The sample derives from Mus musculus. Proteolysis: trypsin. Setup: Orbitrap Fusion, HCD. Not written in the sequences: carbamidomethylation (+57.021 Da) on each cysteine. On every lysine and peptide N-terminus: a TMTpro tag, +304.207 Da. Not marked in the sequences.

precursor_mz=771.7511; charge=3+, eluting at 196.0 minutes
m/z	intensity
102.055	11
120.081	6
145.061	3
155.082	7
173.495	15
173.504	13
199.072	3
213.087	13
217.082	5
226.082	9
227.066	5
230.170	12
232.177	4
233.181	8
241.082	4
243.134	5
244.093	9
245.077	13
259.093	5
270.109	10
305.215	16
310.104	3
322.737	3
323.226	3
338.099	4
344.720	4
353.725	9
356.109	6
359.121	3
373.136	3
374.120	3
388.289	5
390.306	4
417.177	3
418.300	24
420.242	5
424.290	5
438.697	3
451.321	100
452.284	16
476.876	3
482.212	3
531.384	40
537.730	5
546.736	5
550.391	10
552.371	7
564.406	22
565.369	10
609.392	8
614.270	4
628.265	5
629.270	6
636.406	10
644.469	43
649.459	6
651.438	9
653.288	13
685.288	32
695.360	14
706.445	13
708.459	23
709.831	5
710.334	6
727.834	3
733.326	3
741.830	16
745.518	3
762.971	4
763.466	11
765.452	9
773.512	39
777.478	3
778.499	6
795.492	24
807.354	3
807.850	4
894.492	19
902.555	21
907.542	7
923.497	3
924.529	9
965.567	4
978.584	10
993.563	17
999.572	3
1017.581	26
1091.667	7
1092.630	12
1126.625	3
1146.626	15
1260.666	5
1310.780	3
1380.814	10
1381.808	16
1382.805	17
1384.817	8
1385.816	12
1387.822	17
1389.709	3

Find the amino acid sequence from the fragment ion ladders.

Since the precursor at m/z 771.7511 has charge 3+, its neutral mass is 2312.231 Da.

y ions: C-terminus first, starting mass water plus a proton (19.018):
y1 451.321: +432.303 = K(+304.21)
y2 564.406: +113.085 = L/I
y3 651.438: +87.032 = S
y4 708.459: +57.021 = G
y5 795.492: +87.033 = S
y6 924.529: +129.037 = E
What remains between the final y ion and the whole peptide (MH+)? 1388.71 = an open gap

b series, reading in from the N-terminus, initial value a proton (1.007):
b1 418.300: +417.293 = L/I with the terminal +304.21
b2 531.384: +113.084 = L/I
b3 644.469: +113.085 = L/I
b4 773.512: +129.043 = E
b5 902.555: +129.043 = E
b6 1017.581: +115.026 = D
b7 1146.626: +129.045 = E
b8 1260.666: +114.040 = N
b9 1389.709: +129.043 = E

The spectrum is assigned to LLLEEDENEESGSIK, calculated mass 2312.224 Da. The masses do not tell L from I, so that choice is not read from the ladders.

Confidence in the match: secure
Explained peaks: 102.06 imm(E) | 305.22 intact tag | 356.11 int(EED-H2O) | 359.12 int(DEN) | 373.14 int(ENE) | 374.12 int(EED) | 390.31 a1+ | 418.30 b1+ | 451.32 y1+ | 531.38 b2+ | 564.41 y2+ | 644.47 b3+ | 651.44 y3+ | 708.46 y4+ | 745.52 a4+ | 773.51 b4+ | 777.48 y5-H2O+ | 795.49 y5+ | 902.56 b5+ | 924.53 y6+ | 999.57 b6-H2O+ | 1017.58 b6+ | 1146.63 b7+ | 1260.67 b8+ | 1389.71 b9+